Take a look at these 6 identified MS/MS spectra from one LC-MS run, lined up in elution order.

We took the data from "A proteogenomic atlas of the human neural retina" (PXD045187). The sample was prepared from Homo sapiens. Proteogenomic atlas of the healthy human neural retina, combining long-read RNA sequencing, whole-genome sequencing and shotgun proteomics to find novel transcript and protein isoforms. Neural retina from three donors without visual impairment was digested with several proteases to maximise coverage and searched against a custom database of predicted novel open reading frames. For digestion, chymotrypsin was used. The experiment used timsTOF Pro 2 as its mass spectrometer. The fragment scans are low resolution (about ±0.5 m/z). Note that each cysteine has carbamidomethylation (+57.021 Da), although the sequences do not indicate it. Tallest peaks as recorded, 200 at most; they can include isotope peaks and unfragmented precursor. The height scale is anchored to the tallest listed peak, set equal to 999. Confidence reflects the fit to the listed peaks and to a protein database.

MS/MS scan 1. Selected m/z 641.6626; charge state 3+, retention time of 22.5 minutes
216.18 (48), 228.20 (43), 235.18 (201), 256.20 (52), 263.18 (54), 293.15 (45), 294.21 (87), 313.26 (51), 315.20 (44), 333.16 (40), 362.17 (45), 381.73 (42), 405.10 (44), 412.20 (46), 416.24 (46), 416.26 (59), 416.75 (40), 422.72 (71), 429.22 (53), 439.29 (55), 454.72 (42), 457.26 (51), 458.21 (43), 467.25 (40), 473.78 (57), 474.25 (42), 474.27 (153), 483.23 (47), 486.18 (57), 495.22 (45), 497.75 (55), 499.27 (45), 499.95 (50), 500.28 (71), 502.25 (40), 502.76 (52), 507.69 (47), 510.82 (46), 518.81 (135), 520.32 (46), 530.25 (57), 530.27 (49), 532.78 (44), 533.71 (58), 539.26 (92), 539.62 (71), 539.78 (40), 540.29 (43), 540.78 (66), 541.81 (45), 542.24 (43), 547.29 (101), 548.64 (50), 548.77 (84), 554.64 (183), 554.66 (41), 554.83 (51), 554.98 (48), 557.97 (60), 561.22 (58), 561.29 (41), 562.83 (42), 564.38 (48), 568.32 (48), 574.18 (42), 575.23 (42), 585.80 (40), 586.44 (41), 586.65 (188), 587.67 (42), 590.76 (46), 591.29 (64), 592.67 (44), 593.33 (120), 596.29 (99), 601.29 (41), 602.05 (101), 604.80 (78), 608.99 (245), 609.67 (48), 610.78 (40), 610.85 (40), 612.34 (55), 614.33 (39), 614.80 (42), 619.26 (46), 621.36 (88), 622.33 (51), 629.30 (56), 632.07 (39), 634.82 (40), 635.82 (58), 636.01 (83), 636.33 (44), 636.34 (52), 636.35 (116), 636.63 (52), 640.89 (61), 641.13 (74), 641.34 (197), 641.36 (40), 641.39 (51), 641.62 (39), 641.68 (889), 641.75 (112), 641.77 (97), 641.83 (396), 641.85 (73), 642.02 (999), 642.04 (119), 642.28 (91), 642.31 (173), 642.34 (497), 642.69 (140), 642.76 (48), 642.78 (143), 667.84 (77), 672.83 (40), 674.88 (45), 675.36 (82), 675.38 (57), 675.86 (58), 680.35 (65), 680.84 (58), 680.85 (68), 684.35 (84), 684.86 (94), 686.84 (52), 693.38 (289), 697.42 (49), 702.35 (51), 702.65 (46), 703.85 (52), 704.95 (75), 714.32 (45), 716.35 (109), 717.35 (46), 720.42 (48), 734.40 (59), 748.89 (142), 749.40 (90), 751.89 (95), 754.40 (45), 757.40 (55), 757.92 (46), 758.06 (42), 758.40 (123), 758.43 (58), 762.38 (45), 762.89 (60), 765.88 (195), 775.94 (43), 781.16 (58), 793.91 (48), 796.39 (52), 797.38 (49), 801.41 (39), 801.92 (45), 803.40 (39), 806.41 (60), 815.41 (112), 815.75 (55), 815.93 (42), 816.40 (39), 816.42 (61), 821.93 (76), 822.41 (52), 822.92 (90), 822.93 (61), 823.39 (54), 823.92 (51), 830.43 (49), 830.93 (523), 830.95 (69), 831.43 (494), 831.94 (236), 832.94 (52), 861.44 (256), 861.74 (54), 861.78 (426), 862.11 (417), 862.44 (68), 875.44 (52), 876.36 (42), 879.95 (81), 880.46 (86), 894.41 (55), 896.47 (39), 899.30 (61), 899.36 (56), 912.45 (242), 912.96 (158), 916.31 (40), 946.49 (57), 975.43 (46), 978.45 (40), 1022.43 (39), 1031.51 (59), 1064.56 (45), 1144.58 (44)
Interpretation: VYFQNHDAADKAAVVKF - very high
PTMs: none
Ion assignments: 294.21 (y2); 762.38 (y7); 439.29 (y8^2+); 693.38 (y13^2+); 830.93 (y15^2+); 554.64 (y15^3+); 912.45 (y16^2+); 608.99 (y16^3+); 263.18 (b2); 975.43 (b8); 765.88 (b14^2+); 586.65 (b16^3+); 235.18 (a2); 636.35 (y12^2+ or b11-H2O^2+)

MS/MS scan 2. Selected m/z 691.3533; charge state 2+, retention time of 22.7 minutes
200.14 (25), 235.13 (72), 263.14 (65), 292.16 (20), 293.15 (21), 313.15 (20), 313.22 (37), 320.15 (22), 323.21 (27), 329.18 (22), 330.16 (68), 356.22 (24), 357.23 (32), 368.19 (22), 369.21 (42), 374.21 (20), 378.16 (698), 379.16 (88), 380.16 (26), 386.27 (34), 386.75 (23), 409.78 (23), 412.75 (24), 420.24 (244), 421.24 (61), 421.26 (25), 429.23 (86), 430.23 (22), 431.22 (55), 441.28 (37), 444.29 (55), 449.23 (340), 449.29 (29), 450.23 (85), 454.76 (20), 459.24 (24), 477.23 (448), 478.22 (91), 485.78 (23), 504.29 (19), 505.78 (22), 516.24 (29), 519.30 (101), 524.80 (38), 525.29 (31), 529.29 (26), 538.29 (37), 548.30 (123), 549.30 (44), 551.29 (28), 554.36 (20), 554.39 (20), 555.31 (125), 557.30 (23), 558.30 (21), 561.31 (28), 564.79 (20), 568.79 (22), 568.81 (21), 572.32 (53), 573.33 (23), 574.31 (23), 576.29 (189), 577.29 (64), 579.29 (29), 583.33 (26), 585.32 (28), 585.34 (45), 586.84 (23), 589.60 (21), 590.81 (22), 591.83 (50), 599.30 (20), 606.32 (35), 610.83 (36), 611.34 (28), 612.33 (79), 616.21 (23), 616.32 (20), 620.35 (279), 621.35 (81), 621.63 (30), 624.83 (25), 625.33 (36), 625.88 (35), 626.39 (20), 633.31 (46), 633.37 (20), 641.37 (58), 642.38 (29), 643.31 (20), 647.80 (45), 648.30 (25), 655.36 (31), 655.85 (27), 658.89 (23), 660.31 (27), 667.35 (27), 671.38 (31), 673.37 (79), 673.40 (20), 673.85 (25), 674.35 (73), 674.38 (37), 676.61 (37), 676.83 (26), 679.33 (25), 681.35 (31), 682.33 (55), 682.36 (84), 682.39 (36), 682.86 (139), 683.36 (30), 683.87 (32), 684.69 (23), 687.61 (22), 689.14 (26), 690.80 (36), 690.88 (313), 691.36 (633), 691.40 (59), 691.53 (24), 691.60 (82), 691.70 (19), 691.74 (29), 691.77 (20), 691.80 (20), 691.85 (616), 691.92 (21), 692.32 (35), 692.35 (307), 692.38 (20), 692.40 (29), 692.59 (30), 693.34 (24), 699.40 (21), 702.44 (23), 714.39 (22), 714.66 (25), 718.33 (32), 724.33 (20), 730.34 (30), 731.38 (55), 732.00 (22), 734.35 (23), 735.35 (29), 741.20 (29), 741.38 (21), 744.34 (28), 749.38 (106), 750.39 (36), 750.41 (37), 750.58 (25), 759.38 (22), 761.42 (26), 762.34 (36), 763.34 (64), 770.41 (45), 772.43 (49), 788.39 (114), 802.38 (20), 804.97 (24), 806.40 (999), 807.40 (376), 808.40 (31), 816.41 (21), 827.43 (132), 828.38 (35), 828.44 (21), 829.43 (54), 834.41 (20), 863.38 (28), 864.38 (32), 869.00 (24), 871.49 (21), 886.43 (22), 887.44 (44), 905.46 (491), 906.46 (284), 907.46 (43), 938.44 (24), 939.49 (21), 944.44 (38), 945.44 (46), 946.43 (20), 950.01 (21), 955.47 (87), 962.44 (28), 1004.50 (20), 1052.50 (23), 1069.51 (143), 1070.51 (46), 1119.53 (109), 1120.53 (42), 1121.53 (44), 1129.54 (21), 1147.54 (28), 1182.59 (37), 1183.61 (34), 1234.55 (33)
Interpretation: AQINQGESITHAL - high
PTMs: none
Ion assignments: 441.28 (y4); 554.39 (y5); 641.37 (y6); 770.41 (y7); 827.43 (y8); 955.47 (y9); 1069.51 (y10); 1182.59 (y11); 200.14 (b2); 313.22 (b3); 555.31 (b5); 612.33 (b6); 741.38 (b7); 538.29 (b5-NH3); 682.36 (precursor-H2O^2+); 642.38 (y6 isotope); 1070.51 (y10 isotope); 1183.61 (y11 isotope)

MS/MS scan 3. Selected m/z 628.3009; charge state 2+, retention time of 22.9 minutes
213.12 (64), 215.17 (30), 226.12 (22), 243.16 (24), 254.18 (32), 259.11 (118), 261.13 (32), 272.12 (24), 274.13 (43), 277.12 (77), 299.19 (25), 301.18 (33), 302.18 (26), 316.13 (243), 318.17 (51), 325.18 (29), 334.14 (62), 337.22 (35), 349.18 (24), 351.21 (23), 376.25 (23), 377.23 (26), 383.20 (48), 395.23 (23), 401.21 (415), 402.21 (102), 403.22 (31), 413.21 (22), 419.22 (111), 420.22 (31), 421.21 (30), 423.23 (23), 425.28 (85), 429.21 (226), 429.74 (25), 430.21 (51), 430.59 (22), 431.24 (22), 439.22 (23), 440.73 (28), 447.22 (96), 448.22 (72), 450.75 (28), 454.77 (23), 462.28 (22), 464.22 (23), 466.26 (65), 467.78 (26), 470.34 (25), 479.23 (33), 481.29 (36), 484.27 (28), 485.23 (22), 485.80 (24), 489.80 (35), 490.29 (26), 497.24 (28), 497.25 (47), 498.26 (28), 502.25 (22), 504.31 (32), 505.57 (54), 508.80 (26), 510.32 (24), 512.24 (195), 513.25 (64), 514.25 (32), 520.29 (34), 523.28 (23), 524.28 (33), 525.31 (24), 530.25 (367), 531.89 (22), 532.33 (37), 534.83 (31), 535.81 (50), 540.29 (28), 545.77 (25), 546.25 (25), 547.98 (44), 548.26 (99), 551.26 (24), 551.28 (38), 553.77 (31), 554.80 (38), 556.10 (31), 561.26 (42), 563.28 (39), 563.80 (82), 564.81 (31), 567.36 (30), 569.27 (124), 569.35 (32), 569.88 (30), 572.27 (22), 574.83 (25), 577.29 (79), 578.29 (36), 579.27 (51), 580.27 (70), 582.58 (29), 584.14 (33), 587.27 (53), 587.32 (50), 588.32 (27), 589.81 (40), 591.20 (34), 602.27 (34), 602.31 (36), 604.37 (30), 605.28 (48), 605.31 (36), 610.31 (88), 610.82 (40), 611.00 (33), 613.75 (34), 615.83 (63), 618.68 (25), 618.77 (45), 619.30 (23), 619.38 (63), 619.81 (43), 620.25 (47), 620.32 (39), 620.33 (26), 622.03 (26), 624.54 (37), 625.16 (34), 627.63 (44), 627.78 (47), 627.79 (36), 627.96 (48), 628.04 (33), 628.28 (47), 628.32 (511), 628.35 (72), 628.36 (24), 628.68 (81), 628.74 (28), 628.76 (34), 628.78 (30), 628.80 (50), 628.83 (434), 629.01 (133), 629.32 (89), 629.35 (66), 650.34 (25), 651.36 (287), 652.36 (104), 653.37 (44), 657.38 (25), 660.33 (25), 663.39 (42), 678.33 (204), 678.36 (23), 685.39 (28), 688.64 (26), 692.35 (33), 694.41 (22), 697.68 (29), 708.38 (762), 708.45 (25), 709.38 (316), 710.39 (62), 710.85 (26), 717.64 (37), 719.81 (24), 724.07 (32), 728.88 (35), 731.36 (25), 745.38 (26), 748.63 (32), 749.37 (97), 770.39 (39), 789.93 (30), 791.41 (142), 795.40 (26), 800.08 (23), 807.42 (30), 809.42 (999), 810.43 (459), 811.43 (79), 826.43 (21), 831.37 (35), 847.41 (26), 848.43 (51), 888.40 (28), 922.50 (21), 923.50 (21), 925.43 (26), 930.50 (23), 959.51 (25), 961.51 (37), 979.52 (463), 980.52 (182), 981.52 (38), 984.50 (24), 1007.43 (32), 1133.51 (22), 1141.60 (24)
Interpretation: EM(ox)GITGPEGHVL - very high
PTMs: oxidation on M2
Ion assignments: 425.28 (y4); 651.36 (y6); 708.38 (y7); 809.42 (y8); 922.50 (y9); 979.52 (y10); 563.80 (y11^2+); 277.12 (b2); 334.14 (b3); 447.22 (b4); 548.26 (b5); 605.28 (b6); 831.37 (b8); 888.40 (b9); 791.41 (y8-H2O); 259.11 (b2-H2O); 316.13 (b3-H2O); 429.21 (b4-H2O); 530.25 (b5-H2O); 587.27 (b6-H2O); 1007.43 (b10-H2O); 419.22 (a4); 520.29 (a5); 652.36 (y6 isotope); 810.43 (y8 isotope); 980.52 (y10 isotope)

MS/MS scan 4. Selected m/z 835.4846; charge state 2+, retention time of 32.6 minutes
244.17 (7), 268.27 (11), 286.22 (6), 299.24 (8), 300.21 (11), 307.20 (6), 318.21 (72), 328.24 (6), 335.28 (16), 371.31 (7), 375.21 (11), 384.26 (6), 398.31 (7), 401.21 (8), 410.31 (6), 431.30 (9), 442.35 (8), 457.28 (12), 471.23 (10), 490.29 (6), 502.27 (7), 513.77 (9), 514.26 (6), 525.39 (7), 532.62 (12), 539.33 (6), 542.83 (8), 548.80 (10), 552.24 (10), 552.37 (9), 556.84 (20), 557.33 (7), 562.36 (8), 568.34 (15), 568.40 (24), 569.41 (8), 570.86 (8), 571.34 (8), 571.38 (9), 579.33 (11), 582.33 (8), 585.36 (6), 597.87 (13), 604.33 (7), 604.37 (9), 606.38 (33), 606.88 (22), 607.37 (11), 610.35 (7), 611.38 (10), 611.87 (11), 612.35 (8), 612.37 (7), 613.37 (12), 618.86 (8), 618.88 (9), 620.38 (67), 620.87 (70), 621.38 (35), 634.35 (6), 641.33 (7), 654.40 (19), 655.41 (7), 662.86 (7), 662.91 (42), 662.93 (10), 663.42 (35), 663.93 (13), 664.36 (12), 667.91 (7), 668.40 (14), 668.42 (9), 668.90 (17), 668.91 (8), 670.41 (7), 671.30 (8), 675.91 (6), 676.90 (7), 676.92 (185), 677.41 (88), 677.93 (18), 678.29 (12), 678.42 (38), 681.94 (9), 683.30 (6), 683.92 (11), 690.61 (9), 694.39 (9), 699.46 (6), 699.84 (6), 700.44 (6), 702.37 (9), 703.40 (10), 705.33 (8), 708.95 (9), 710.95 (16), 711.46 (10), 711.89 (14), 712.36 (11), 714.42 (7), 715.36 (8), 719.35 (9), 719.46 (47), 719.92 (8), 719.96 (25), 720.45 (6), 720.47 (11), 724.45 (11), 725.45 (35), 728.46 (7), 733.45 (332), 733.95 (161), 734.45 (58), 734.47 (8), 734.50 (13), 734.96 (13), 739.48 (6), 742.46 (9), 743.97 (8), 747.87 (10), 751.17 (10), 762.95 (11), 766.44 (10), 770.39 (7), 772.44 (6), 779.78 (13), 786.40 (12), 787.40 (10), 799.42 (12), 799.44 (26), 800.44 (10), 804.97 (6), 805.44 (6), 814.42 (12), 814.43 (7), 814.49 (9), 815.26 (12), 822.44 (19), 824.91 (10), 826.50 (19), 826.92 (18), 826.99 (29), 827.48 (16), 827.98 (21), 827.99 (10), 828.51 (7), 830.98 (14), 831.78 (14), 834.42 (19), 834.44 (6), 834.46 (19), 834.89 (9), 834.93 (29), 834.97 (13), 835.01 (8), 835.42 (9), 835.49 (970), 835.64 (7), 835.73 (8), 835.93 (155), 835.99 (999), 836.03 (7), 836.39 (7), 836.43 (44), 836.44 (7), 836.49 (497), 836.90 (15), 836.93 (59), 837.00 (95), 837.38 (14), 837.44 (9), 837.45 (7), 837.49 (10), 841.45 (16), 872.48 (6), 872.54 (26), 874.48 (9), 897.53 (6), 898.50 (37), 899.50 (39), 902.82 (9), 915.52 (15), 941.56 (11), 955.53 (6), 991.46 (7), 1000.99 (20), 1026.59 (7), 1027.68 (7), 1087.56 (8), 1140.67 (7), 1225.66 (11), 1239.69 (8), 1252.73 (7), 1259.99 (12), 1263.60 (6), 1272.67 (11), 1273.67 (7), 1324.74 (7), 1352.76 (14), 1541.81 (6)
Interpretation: KLGVTANDVKNVIIW - very high
PTMs: none
Ion assignments: 318.21 (y2); 431.30 (y3); 1272.67 (y11); 299.24 (b3); 398.31 (b4); 799.44 (b8); 898.50 (b9); 1026.59 (b10); 1140.67 (b11); 1239.69 (b12); 620.38 (b12^2+); 1352.76 (b13); 676.92 (b13^2+); 733.45 (b14^2+); 552.37 (b6-H2O); 800.44 (b8 isotope); 1273.67 (y11 isotope)

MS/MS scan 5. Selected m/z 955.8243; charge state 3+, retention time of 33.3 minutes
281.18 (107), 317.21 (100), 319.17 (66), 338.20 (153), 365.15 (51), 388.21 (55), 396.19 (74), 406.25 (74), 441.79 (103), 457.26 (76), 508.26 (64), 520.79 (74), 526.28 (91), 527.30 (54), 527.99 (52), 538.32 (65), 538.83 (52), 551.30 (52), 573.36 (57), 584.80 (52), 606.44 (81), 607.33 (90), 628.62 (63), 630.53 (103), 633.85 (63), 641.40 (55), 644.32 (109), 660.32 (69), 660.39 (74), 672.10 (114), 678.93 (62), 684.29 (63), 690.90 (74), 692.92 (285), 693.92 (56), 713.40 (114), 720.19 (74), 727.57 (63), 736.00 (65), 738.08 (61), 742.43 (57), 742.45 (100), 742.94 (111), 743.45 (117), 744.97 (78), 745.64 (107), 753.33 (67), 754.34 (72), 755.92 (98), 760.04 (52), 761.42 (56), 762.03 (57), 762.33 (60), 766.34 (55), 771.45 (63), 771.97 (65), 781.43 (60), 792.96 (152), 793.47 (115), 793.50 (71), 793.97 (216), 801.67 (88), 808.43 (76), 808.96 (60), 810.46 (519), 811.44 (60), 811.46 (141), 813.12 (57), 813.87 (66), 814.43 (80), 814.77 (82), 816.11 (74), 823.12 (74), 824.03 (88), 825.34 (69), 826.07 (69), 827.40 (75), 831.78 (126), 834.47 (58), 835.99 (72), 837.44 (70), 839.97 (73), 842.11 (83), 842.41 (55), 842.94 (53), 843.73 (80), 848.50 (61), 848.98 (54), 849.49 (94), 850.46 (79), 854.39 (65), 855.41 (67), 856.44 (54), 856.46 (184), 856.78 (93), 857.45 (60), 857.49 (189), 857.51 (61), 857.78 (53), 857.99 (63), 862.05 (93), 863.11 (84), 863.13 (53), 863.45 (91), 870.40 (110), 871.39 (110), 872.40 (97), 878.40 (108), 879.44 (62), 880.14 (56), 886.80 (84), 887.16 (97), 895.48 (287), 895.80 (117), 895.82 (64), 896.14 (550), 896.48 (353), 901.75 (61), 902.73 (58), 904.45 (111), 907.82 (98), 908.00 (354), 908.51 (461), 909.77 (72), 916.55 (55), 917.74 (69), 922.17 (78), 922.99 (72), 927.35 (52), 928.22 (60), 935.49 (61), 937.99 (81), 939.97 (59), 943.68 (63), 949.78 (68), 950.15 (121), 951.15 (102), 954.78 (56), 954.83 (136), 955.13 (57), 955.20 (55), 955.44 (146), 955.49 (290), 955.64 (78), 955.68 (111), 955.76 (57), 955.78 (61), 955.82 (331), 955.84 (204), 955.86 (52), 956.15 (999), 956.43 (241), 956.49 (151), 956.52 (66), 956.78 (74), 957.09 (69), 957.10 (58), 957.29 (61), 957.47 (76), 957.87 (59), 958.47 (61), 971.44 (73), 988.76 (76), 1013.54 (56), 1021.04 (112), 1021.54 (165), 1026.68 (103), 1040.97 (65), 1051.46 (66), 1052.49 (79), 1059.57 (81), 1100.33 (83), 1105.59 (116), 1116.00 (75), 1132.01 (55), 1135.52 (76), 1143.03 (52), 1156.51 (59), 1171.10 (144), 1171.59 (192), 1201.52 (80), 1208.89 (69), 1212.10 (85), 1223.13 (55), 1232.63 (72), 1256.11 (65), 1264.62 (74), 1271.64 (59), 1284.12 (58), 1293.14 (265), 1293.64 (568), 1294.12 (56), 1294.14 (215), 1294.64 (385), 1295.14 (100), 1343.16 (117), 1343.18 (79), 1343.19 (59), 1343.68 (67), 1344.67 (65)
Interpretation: NKTAPVQAPPAPVIVTETPEPAMTSGVY - high
PTMs: none
Ion assignments: 281.18 (y2); 338.20 (y3); 526.28 (y5); 825.34 (y8); 1051.46 (y10); 810.46 (b8); 1271.64 (b13); 692.92 (b14^2+); 857.49 (b17^2+); 908.00 (b18^2+); 1293.64 (b26^2+); 811.44 (b8 isotope)

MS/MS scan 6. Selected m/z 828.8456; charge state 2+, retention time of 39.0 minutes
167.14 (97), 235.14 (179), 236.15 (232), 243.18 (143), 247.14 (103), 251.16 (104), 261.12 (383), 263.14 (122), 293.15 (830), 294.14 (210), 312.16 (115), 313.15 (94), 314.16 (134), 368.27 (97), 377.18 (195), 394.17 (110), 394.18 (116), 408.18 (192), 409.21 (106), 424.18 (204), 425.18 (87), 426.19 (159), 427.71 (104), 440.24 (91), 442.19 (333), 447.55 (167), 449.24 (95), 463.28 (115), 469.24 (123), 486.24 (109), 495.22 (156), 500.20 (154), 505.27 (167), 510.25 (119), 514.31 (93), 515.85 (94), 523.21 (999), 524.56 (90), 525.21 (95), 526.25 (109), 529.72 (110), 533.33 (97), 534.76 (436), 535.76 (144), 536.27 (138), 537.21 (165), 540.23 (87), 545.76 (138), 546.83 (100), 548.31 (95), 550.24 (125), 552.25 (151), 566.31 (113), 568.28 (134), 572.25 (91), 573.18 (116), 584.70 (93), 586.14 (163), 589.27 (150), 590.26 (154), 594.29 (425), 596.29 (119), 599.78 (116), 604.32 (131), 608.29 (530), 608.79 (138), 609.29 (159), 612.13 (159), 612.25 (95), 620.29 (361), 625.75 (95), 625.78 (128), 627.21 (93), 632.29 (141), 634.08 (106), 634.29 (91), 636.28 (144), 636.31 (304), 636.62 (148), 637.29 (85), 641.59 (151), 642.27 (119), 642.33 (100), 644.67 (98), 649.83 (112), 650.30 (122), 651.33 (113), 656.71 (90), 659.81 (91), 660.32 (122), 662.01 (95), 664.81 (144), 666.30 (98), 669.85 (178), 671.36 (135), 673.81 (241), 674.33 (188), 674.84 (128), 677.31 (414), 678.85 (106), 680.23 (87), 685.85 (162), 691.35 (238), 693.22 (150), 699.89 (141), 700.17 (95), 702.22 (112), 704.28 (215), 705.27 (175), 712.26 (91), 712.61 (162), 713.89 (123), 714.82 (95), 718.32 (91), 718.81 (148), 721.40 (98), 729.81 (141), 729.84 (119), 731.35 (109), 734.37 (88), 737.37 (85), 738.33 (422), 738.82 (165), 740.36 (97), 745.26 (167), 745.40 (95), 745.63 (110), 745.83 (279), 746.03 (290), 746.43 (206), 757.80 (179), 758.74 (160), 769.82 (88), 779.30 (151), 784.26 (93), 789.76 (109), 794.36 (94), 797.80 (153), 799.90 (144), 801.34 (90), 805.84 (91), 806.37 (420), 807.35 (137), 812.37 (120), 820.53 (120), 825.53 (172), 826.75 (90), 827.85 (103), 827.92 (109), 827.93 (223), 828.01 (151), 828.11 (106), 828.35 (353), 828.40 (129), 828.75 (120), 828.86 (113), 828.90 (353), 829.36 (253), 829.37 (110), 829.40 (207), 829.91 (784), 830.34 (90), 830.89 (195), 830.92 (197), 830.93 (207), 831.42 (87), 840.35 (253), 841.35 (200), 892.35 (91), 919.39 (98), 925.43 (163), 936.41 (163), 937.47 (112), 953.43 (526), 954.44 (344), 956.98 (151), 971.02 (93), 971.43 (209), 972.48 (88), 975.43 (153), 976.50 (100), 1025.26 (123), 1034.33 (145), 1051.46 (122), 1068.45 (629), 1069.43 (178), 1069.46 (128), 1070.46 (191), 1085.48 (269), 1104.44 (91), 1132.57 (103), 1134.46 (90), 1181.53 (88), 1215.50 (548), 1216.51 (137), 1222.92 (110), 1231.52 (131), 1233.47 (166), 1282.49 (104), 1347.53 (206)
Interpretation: DFNKDGYIDFMEY - very high
PTMs: none
Ion assignments: 442.19 (y3); 589.27 (y4); 704.28 (y5); 263.14 (b2); 377.18 (b3); 505.27 (b4); 620.29 (b5); 677.31 (b6); 840.35 (b7); 953.43 (b8); 1068.45 (b9); 534.76 (b9^2+); 1215.50 (b10); 608.29 (b10^2+); 738.33 (b12^2+); 293.15 (y2-H2O); 936.41 (b8-NH3); 1051.46 (b9-NH3); 235.14 (a2); 937.47 (b8-NH3 isotope); 954.44 (b8 isotope); 1069.43 (b9 isotope); 1216.51 (b10 isotope)